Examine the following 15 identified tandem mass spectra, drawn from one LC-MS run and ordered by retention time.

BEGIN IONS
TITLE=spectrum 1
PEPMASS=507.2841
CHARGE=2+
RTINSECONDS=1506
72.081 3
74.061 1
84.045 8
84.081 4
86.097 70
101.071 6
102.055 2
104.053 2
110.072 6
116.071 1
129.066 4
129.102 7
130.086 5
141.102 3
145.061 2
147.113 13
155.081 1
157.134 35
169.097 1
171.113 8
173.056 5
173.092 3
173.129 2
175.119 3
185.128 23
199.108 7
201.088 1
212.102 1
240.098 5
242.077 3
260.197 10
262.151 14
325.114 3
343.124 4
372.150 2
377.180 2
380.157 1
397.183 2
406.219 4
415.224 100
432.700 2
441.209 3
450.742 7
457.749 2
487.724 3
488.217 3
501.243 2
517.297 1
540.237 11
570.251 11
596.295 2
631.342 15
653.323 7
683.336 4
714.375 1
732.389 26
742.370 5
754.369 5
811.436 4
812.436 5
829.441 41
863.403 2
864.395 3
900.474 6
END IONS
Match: IAPTNQELK
Conf.: near certain, 99%
Peak identities: {"74.06": "Imm-T", "84.05": "Imm-E-H2O", "84.08": "Imm-K-NH3", "86.10": "Imm-L/I", "101.07": "Imm-Q", "102.06": "Imm-E", "129.10": "y1-H2O", "130.09": "y1-NH3", "141.10": "int. AP-CO", "147.11": "y1", "157.13": "a2", "169.10": "int. AP", "171.11": "int. PT-CO", "185.13": "b2", "199.11": "int. PT", "260.20": "y2", "372.15": "int. NQE", "406.22": "y7-H2O²⁺", "415.22": "y7²⁺", "441.21": "int. PTNQ", "450.74": "y8²⁺", "517.30": "y4", "570.25": "int. PTNQE", "631.34": "y5", "683.34": "int. PTNQEL", "714.38": "y6-H2O", "732.39": "y6", "754.37": "b7", "811.44": "y7-H2O", "829.44": "y7", "900.47": "y8"}

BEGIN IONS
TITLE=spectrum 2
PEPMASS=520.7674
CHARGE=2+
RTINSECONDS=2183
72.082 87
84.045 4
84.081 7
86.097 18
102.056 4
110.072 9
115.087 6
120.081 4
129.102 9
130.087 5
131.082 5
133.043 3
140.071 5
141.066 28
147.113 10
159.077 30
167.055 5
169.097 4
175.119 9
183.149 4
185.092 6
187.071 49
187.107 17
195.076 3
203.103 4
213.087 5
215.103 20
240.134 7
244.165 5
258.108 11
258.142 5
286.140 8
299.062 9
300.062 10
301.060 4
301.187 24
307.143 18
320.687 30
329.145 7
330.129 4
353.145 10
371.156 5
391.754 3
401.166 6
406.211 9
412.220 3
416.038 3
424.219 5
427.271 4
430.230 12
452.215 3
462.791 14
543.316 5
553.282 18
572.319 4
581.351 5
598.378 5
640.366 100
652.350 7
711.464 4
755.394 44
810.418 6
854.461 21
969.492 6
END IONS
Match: ADVDPIEGPK
Conf.: near certain, 99%
Peak identities: {"72.08": "Imm-V", "84.05": "Imm-E-H2O", "84.08": "Imm-K-NH3", "86.10": "Imm-L/I", "102.06": "Imm-E", "129.10": "y1-H2O", "130.09": "y1-NH3", "147.11": "y1", "159.08": "a2", "185.09": "int. DP-CO", "187.07": "b2", "187.11": "int. DV-CO", "213.09": "int. DP", "215.10": "int. DV", "244.17": "y2", "258.14": "a3", "286.14": "b3", "301.19": "y3", "320.69": "y6²⁺", "330.13": "int. DVD", "401.17": "b4", "412.22": "y4-H2O", "430.23": "y4", "543.32": "y5", "640.37": "y6", "755.39": "y7", "854.46": "y8", "969.49": "y9"}

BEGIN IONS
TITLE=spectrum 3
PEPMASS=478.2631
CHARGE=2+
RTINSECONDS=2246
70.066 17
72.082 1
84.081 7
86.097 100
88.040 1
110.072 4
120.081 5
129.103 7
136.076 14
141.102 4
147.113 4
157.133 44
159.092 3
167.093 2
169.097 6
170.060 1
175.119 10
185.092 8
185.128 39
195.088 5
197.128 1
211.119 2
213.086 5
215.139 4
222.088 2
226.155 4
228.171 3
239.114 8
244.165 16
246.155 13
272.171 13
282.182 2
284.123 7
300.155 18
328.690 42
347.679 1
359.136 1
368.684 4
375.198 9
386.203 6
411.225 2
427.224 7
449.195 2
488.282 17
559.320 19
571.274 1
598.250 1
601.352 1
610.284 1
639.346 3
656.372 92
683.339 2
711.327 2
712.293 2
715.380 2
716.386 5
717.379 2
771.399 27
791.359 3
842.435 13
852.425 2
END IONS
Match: LADPALEAR
Conf.: near certain, 99%
Peak identities: {"70.07": "Imm-P", "86.10": "Imm-L/I", "88.04": "Imm-D", "141.10": "int. PA-CO", "157.13": "a2", "169.10": "int. PA", "175.12": "y1", "185.09": "int. DP-CO", "185.13": "b2", "213.09": "int. DP", "246.16": "y2", "282.18": "int. PAL", "284.12": "int. ADP", "300.16": "b3", "328.69": "y6²⁺", "375.20": "y3", "386.20": "y7²⁺", "411.23": "int. PALE", "488.28": "y4", "559.32": "y5", "639.35": "y6-NH3", "656.37": "y6", "771.40": "y7", "842.44": "y8"}

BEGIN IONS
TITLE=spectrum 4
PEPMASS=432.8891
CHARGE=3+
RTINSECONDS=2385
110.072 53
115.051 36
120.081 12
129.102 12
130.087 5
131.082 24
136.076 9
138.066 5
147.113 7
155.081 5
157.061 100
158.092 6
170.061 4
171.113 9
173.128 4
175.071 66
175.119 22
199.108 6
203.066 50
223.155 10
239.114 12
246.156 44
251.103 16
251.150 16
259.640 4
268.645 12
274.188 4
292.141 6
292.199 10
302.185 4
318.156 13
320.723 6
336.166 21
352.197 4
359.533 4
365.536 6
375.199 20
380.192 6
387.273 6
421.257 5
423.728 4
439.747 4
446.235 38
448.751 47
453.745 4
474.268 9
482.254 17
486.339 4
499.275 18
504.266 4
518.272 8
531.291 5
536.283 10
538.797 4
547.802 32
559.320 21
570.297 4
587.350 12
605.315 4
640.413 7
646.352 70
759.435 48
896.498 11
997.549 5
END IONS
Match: SDPTHLSLAEAR
Conf.: near certain, 99%
Peak identities: {"110.07": "Imm-H", "158.09": "y1-NH3", "171.11": "int. PT-CO", "175.07": "a2", "175.12": "y1", "199.11": "int. PT", "203.07": "b2", "223.16": "int. HL-CO", "239.11": "int. TH", "246.16": "y2", "251.15": "int. HL", "318.16": "int. PTH-H2O", "336.17": "int. PTH", "352.20": "int. THL", "365.54": "y10³⁺", "375.20": "y3", "439.75": "y8-H2O²⁺", "446.24": "y4", "448.75": "y8²⁺", "499.28": "y9²⁺", "536.28": "int. PTHLS", "538.80": "y10-H2O²⁺", "547.80": "y10²⁺", "559.32": "y5", "605.32": "y11²⁺", "646.35": "y6", "759.44": "y7", "896.50": "y8", "997.55": "y9"}

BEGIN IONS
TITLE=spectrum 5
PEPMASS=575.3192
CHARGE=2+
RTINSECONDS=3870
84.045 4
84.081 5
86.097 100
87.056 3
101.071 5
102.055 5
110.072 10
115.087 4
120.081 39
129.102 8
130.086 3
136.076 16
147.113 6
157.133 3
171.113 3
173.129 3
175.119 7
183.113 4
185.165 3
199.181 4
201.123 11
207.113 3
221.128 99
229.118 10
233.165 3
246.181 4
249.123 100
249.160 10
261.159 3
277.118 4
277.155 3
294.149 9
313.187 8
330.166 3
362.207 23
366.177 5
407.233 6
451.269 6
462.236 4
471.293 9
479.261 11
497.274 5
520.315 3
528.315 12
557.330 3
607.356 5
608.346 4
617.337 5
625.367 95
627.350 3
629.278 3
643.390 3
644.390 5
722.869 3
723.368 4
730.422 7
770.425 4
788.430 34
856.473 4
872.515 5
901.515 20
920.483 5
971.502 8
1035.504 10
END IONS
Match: TFIYPGPNIK
Conf.: near certain, 99%
Peak identities: {"84.08": "Imm-K-NH3", "86.10": "Imm-L/I", "87.06": "Imm-N", "120.08": "Imm-F", "129.10": "y1-H2O", "130.09": "y1-NH3", "136.08": "Imm-Y", "147.11": "y1", "221.13": "a2", "233.17": "int. FI-CO", "249.12": "b2", "249.16": "int. IY-CO", "261.16": "int. FI", "277.16": "int. IY", "313.19": "y6²⁺", "362.21": "b3", "366.18": "int. PGPN", "471.29": "y4", "479.26": "int. PGPNI", "528.32": "y5", "608.35": "y6-NH3", "625.37": "y6", "788.43": "y7", "901.52": "y8"}

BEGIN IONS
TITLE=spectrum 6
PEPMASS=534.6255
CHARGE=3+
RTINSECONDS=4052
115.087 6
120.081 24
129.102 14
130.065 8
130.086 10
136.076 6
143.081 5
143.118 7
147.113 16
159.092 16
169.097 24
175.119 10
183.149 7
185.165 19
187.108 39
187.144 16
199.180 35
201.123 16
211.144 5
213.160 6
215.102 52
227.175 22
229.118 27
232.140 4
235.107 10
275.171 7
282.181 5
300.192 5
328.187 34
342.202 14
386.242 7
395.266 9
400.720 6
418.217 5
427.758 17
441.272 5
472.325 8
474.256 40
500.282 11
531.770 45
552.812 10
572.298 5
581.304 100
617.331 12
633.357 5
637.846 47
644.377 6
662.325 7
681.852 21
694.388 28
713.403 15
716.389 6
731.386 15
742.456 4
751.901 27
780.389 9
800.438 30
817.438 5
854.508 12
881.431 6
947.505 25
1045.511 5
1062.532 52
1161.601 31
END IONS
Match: VDLIVDFSGRPQGAK
Conf.: near certain, 99%
Peak identities: {"120.08": "Imm-F", "129.10": "y1-H2O", "130.09": "y1-NH3", "147.11": "y1", "185.17": "int. IV-CO", "187.11": "a2", "199.18": "int. LI-CO", "201.12": "y2-NH3", "213.16": "int. IV", "215.10": "b2", "227.18": "int. LI", "229.12": "int. DL", "235.11": "int. FS", "275.17": "y3", "300.19": "a3", "328.19": "b3", "342.20": "int. DLI", "400.72": "y8²⁺", "441.27": "b4", "474.26": "y9²⁺", "500.28": "y5", "531.77": "y10²⁺", "572.30": "y11-H2O²⁺", "581.30": "y11²⁺", "637.85": "y12²⁺", "694.39": "y13²⁺", "713.40": "y7", "751.90": "y14²⁺", "800.44": "y8", "947.51": "y9", "1045.51": "y10-NH3", "1062.53": "y10", "1161.60": "y11"}

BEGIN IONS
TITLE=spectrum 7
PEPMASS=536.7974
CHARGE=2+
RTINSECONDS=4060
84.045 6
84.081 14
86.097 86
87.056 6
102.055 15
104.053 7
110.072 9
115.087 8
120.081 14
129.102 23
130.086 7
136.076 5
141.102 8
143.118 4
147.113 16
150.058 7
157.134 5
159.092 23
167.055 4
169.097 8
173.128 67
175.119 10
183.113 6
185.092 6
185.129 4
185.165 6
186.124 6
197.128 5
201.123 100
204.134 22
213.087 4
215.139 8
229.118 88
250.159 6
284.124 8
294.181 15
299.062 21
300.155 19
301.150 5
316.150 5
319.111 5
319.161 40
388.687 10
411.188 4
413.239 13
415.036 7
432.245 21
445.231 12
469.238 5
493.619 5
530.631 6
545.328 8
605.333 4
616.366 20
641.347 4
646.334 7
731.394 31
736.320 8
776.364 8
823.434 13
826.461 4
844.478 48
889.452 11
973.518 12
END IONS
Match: VEIDALLDGK
Conf.: near certain, 99%
Peak identities: {"84.05": "Imm-E-H2O", "84.08": "Imm-K-NH3", "86.10": "Imm-L/I", "102.06": "Imm-E", "129.10": "y1-H2O", "130.09": "y1-NH3", "147.11": "y1", "157.13": "int. AL-CO", "185.13": "int. AL", "186.12": "y2-H2O", "201.12": "a2", "204.13": "y2", "229.12": "b2", "300.16": "int. IDA", "301.15": "y3-H2O", "319.16": "y3", "413.24": "int. IDAL", "432.25": "y4", "545.33": "y5", "616.37": "y6", "641.35": "b6", "731.39": "y7", "826.46": "y8-H2O", "844.48": "y8", "973.52": "y9"}

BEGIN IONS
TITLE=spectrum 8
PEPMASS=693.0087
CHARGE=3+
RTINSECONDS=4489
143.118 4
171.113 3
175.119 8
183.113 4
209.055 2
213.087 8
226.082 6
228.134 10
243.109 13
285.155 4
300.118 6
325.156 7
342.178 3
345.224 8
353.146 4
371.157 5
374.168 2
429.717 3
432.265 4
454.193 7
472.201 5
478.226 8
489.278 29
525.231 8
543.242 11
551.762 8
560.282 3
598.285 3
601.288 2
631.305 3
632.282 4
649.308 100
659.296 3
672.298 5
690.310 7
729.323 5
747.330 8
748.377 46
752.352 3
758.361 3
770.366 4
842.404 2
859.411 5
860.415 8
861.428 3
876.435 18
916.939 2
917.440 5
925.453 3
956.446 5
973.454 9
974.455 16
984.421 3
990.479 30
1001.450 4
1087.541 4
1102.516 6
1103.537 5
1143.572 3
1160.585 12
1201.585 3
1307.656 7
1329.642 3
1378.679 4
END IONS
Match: AGVPDSATAFGINQVC[+57.0215]GSGLR
Conf.: near certain, 99%
Peak identities: {"143.12": "int. GI-CO", "171.11": "int. GI", "175.12": "y1", "213.09": "int. PD", "228.13": "b3", "243.11": "int. NQ", "285.16": "int. GIN", "300.12": "int. PDS", "325.16": "y6²⁺", "342.18": "int. NQV", "345.22": "y3", "371.16": "int. PDSA", "429.72": "y8-H2O²⁺", "472.20": "int. PDSAT", "489.28": "y5", "543.24": "int. PDSATA", "598.29": "b7", "632.28": "y6-NH3", "649.31": "y6", "748.38": "y7", "752.35": "b9-H2O", "770.37": "b9", "859.41": "y8-NH3", "876.44": "y8", "916.94": "y18-NH3²⁺", "917.44": "b10", "925.45": "y18²⁺", "956.45": "b11-H2O", "973.45": "y9-NH3", "974.46": "b11", "990.48": "y9", "1087.54": "b12", "1160.59": "y11", "1201.59": "b13", "1307.66": "y12", "1329.64": "b14", "1378.68": "y13"}

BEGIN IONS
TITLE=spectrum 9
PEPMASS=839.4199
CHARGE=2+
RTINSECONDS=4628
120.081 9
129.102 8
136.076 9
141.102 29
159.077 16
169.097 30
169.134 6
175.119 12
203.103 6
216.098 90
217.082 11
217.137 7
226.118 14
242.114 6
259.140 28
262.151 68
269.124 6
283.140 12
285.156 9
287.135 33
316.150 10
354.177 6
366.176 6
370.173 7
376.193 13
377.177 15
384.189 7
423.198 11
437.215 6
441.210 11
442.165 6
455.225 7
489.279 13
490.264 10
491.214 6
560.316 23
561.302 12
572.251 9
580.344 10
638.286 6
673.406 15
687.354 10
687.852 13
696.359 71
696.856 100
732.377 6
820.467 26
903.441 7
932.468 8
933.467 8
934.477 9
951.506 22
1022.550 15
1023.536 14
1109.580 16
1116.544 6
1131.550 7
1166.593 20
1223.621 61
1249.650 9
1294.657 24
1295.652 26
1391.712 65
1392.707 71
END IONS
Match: TGGAPAGGSAMFLALNSR
Conf.: near certain, 99%
Peak identities: {"120.08": "Imm-F", "141.10": "int. AP-CO", "159.08": "b2", "169.10": "int. AP", "175.12": "y1", "216.10": "b3", "226.12": "int. GAP", "259.14": "a4", "262.15": "y2", "269.12": "b4-H2O", "283.14": "int. GGAP", "287.14": "b4", "366.18": "b5-H2O", "370.17": "int. PAGGS", "376.19": "y3", "384.19": "b5", "437.22": "b6-H2O", "441.21": "int. PAGGSA", "455.23": "b6", "489.28": "y4", "560.32": "y5", "638.29": "b9-H2O", "673.41": "y6", "687.35": "y14-H2O²⁺", "687.85": "y14-NH3²⁺", "696.36": "y14²⁺", "696.86": "y14²⁺ M+1", "820.47": "y7", "934.48": "y8-NH3", "951.51": "y8", "1022.55": "y9", "1109.58": "y10", "1166.59": "y11", "1223.62": "y12", "1294.66": "y13", "1295.65": "y13 M+1", "1391.71": "y14", "1392.71": "y14 M+1"}

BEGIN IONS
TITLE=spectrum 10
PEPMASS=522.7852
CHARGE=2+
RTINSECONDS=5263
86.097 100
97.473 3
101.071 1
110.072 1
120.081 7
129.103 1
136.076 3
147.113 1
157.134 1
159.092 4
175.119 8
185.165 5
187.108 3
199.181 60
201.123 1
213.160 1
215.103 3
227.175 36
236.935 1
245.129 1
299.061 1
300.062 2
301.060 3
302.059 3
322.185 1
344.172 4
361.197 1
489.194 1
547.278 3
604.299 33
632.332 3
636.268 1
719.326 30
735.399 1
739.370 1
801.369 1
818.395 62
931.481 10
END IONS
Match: LLVDGWWR
Conf.: near certain, 99%
Peak identities: {"86.10": "Imm-L/I", "159.09": "Imm-W", "175.12": "y1", "185.17": "int. LV-CO", "187.11": "int. VD-CO", "199.18": "a2", "213.16": "int. LV", "215.10": "int. VD", "227.18": "b2", "344.17": "y2-NH3", "361.20": "y2", "547.28": "y3", "604.30": "y4", "719.33": "y5", "801.37": "y6-NH3", "818.40": "y6", "931.48": "y7"}

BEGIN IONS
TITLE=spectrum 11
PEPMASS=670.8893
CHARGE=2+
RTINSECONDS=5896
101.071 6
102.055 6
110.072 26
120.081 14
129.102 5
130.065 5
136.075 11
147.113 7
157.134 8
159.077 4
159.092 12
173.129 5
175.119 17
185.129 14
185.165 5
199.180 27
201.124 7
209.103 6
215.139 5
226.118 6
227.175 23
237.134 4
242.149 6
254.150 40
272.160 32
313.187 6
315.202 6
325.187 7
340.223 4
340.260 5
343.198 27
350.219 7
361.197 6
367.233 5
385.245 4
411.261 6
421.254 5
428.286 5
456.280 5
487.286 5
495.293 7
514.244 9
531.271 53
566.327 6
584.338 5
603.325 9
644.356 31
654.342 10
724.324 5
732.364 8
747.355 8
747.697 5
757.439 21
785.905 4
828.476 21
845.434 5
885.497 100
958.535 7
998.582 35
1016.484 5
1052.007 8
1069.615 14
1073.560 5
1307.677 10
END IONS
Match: ASLALGALLPQMR
Conf.: near certain, 99%
Peak identities: {"101.07": "Imm-Q", "157.13": "int. LA-CO", "159.08": "b2", "173.13": "int. SL-CO", "175.12": "y1", "185.13": "int. LA", "201.12": "int. SL", "226.12": "int. PQ", "242.15": "int. ALG", "254.15": "b3-H2O", "272.16": "b3", "313.19": "int. ALGA", "315.20": "a4", "325.19": "b4-H2O", "343.20": "b4", "385.25": "int. SLAL", "428.29": "a5", "456.28": "b5", "495.29": "b6-H2O", "514.24": "y4-NH3", "531.27": "y4", "566.33": "b7-H2O", "584.34": "b7", "644.36": "y5", "757.44": "y6", "828.48": "y7", "885.50": "y8", "998.58": "y9", "1069.62": "y10"}
Probably co-isolated: ILIVHALETDEHPHDLLEEIWR, charge 4, m/z 670.35; its peaks: b2 227.18, b3 340.26, y2 361.20, y4 603.33, y5 732.36, y7 958.54, y8 1073.56, y10 1307.68

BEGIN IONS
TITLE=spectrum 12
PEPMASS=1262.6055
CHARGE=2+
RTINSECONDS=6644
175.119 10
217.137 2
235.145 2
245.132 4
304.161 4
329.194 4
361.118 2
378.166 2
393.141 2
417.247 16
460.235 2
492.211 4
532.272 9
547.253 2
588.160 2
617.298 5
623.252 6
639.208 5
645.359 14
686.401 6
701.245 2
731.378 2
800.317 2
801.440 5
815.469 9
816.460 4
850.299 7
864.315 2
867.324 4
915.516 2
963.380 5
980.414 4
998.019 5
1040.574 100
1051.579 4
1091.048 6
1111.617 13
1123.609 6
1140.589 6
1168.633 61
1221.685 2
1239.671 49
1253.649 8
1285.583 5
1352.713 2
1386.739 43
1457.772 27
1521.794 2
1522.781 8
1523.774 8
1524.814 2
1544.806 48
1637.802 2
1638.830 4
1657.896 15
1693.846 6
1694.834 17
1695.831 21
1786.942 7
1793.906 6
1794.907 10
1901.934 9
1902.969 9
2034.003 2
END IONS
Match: VYDNMDELSAFAGAPQGILDLER
Conf.: near certain, 99%
Peak identities: {"175.12": "y1", "235.15": "a2", "245.13": "b2-H2O", "304.16": "y2", "361.12": "int. DNM", "378.17": "b3", "393.14": "int. YDN", "417.25": "y3", "492.21": "b4", "532.27": "y4", "623.25": "b5", "645.36": "y5", "815.47": "y7", "850.30": "b7-NH3", "867.32": "b7", "963.38": "b8-NH3", "980.41": "b8", "1040.57": "y9", "1111.62": "y10", "1168.63": "y11", "1239.67": "y12", "1386.74": "y13", "1457.77": "y14", "1544.81": "y15", "1657.90": "y16", "1786.94": "y17", "1901.93": "y18"}
Probably co-isolated: MLVGESLVGDGNEVAHIDLIMGPR, charge 2, m/z 1261.64; its peaks: y3 329.19, y4 460.24, b6 617.30, y6 686.40, y9 1051.58, y11 1221.69, y14 1521.79, y16 1693.85

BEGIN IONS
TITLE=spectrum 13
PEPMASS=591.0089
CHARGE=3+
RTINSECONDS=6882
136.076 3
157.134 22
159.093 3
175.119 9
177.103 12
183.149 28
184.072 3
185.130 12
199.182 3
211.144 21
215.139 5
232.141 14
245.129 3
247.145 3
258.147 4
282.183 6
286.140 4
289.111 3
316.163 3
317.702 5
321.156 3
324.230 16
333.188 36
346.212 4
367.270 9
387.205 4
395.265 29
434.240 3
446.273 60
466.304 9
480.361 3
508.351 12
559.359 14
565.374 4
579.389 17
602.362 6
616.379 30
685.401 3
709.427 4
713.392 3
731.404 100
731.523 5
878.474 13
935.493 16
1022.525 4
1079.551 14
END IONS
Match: IAPILALGSGFDGLLTGR
Conf.: near certain, 99%
Peak identities: {"157.13": "a2", "175.12": "y1", "183.15": "int. PI-CO", "185.13": "b2", "211.14": "int. PI", "215.14": "int. LT", "232.14": "y2", "258.15": "int. LGS", "282.18": "b3", "286.14": "int. DGL", "316.16": "y3-NH3", "324.23": "int. PIL", "333.19": "y3", "367.27": "a4", "395.27": "b4", "446.27": "y4", "508.35": "b5", "559.36": "y5", "565.37": "int. PILALG", "579.39": "b6", "616.38": "y6", "713.39": "y7-H2O", "731.40": "y7", "878.47": "y8", "935.49": "y9", "1022.53": "y10", "1079.55": "y11"}

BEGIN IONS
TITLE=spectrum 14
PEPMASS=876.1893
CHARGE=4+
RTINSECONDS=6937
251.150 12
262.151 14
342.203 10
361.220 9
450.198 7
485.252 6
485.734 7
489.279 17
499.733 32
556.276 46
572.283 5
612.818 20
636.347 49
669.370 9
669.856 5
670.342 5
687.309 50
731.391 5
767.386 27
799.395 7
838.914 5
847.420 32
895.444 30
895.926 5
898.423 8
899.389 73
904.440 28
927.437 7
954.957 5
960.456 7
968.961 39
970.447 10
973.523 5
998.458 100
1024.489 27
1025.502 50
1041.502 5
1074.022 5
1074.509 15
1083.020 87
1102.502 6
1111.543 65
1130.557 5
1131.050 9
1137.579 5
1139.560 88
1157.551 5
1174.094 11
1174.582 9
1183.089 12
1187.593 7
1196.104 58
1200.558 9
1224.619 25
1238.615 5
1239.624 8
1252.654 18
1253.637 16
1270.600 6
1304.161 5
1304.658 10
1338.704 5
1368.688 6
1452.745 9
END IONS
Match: HIYASDPDVILIDLENPSRDTLEQMFQVSR
Conf.: near certain, 99%
Peak identities: {"251.15": "b2", "262.15": "y2", "342.20": "int. LID", "361.22": "y3", "450.20": "b8²⁺", "485.25": "b4", "489.28": "y4", "499.73": "b9²⁺", "556.28": "b10²⁺", "572.28": "b5", "612.82": "b11²⁺", "636.35": "y5", "687.31": "b6", "767.39": "y6", "847.42": "y14²⁺", "895.44": "y7", "895.93": "y15-NH3²⁺", "899.39": "b8", "904.44": "y15²⁺", "960.46": "y16-NH3²⁺", "968.96": "y16²⁺", "998.46": "b9", "1024.49": "y8", "1025.50": "y17²⁺", "1074.02": "y18-H2O²⁺", "1074.51": "y18-NH3²⁺", "1083.02": "y18²⁺", "1111.54": "b10", "1130.56": "y19-H2O²⁺", "1131.05": "y19-NH3²⁺", "1137.58": "y9", "1139.56": "y19²⁺", "1174.58": "b21-NH3²⁺", "1183.09": "b21²⁺", "1187.59": "y20-NH3²⁺", "1196.10": "y20²⁺", "1224.62": "b11", "1238.62": "y10", "1239.62": "b22²⁺", "1252.65": "y21²⁺", "1304.16": "b23²⁺", "1304.66": "b23²⁺ M+1", "1452.75": "b13"}

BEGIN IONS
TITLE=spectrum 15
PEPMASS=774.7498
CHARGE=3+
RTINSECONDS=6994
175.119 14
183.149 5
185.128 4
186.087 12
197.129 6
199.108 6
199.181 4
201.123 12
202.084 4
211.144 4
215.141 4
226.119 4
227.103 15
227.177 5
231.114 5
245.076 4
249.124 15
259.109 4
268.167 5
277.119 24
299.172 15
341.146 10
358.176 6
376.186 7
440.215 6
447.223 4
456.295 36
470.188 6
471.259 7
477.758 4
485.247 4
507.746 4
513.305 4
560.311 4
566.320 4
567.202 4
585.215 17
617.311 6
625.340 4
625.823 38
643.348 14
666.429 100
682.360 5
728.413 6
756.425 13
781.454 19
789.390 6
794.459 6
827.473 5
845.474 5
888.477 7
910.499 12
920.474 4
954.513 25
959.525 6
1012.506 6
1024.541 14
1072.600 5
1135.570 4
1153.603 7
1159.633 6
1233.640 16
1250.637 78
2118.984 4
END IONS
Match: EFVLATIANLPENEDPLPALR
Conf.: near certain, 99%
Peak identities: {"175.12": "y1", "183.15": "int. LP-CO", "185.13": "int. LA", "186.09": "int. AN", "197.13": "int. TI-H2O", "199.11": "int. PE-CO", "211.14": "int. LP", "215.14": "int. TI", "227.10": "int. PE", "245.08": "int. ED", "249.12": "a2", "259.11": "b2-H2O", "277.12": "b2", "299.17": "int. IAN", "341.15": "int. PEN", "358.18": "b3-H2O", "376.19": "b3", "456.30": "y4", "470.19": "int. PENE", "471.26": "b4-H2O", "560.31": "b5", "585.22": "int. PENED", "617.31": "y11-NH3²⁺", "625.82": "y11²⁺", "643.35": "b6-H2O", "666.43": "y6", "682.36": "y12²⁺", "756.43": "b7-H2O", "781.45": "y7", "827.47": "b8-H2O", "845.47": "b8", "910.50": "y8", "959.53": "b9", "1024.54": "y9", "1072.60": "b10", "1135.57": "y10-H2O", "1250.64": "y11"}

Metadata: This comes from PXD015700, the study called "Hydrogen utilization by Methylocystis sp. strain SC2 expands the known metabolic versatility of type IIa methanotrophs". Organism: Methylocystis hydrogenophila. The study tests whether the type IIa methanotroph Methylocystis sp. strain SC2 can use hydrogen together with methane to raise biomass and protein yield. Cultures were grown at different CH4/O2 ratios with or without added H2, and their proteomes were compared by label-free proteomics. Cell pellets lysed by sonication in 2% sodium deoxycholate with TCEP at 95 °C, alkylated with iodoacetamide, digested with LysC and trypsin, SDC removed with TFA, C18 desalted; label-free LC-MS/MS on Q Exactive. Experimental condition: strain: SC2; material: cells. enzyme=trypsin. MS/MS acquired on Q Exactive.